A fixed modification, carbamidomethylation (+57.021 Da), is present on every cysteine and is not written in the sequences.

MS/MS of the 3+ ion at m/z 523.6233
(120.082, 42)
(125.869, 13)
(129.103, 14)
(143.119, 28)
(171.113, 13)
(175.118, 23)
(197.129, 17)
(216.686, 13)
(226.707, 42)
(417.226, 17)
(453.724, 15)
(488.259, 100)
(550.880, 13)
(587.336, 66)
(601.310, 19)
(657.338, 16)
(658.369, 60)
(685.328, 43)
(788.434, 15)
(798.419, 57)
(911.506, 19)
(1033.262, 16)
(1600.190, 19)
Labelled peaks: y1 175.118, y3 417.226, y4 488.259, y5 587.336, y6 658.369, b6 685.328, b7 798.419, b8 911.506, a6 657.338, internal-AV-CO 143.119, internal-AV 171.113, Imm-F 120.082
Match: FLHSEALLAVAQNR (prob. 99%)
Elemental formula: C70H113N21O20 | Error: +0.6 ppm | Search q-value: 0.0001

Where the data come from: Species of origin: Homo sapiens. The study asks how G-quadruplex structures in core promoter DNA influence transcription by identifying nuclear proteins that bind a biotin-labeled G4-forming core promoter DNA. Pull-downs with HEK293T nuclear extract were done with or without the G4-stabilizing ligand TMPyP4 (20 µM). Conditions of this sample: strain: HEK293T; material: nuclear extract; extract: pull-down with biotinylated G4-containing core promoter DNA; treatment: vehicle (DMSO). The peptides come from proteins digested with trypsin. Fragmentation by HCD; spectra measured on Orbitrap Exploris 480.